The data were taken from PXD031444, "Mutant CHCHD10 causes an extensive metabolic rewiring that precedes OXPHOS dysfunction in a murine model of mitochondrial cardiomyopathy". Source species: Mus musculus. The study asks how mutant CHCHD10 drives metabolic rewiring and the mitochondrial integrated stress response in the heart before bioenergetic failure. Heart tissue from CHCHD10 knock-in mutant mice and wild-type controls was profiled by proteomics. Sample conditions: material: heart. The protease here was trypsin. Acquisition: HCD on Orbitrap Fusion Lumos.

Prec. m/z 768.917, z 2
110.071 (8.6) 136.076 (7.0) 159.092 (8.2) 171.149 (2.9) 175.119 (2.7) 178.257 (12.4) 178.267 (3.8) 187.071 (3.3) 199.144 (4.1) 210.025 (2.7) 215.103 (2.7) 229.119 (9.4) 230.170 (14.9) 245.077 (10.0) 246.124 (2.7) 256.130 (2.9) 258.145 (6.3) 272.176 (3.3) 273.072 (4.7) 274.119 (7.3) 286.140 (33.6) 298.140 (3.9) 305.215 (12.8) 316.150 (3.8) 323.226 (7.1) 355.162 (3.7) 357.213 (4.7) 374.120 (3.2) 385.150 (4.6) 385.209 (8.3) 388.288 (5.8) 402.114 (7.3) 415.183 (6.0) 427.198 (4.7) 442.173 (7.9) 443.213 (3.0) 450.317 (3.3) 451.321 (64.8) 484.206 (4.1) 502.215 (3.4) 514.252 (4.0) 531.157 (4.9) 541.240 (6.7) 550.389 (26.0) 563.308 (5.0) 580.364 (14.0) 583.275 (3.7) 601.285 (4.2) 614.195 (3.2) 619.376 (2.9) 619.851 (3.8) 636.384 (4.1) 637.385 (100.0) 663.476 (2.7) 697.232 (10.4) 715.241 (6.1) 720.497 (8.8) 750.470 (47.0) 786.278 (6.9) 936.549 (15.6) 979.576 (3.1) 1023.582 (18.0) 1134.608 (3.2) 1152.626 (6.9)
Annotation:
451.321 y1
580.364 y2
637.385 y3
750.470 y4
936.549 y5
1023.582 y6
1152.626 y7
187.071 b2
286.140 b3
385.209 b4
514.252 b5
601.285 b6
619.376 y3-H2O
1134.608 y7-H2O
583.275 b6-H2O
258.145 a3
357.213 a4
171.149 VV-CO internal
199.144 VV internal
215.103 DV internal
229.119 VE internal
246.124 SW-CO internal
274.119 SW internal
298.140 VES-H2O internal
316.150 VES internal
443.213 DVVE internal
159.092 imm(W)
305.215 tag ion
Top candidate: ADVVESWIGEK[TMTpro] - 0.99
Formula: C63[13C]7H110N14[15N]2O22
Monoisotopic mass: 1535.8156 Da
Matched intensity: 64%
Cleavages seen: 9 of 10
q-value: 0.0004
Observed mass: 1535.819 Da
Stretches of unproven order: A1-D2